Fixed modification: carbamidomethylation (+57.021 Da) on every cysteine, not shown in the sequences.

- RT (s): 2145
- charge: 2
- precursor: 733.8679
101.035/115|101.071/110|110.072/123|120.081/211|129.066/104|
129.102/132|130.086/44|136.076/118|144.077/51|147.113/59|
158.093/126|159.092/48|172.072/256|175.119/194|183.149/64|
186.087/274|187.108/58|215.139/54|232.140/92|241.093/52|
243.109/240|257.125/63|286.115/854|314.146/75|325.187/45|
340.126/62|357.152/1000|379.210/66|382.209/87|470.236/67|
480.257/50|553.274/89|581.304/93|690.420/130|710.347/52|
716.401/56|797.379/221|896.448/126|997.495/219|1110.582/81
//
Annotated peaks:
  175.119 y1+
  232.140 y2+
  379.210 y3+
  480.257 y4+
  581.304 y5+
  710.347 y6+
  797.379 y7+
  896.448 y8+
  997.495 y9+
  1110.582 y10+
  101.035 b1+
  172.072 b2+
  286.115 b3+
  357.152 b4+
  470.236 b5+
  158.093 y1-NH3+
  340.126 b4-NH3+
  553.274 b6-H2O+
  144.077 a2+
  186.087 internal AN
  187.108 internal VS
  215.139 internal LT
  257.125 internal ANA
  120.081 F immonium
Possible sequences: {"(+43.01)-GANALTVSETTFGR": "strong, 90%"}
Modifications: carbamylation on the N-terminus
Mass error: +3.5 ppm
Bonds covered: 13 of 13
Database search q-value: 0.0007
Organism: Vibrio anguillarum
Precursor neutral mass: 1465.721 Da
Order not fixed by the main ion series: none

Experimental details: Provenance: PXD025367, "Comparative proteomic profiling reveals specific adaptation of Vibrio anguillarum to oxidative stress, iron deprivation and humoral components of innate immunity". The specimen is from Vibrio anguillarum. The enzyme used for digestion was trypsin. Data were collected with HCD fragmentation on Q Exactive.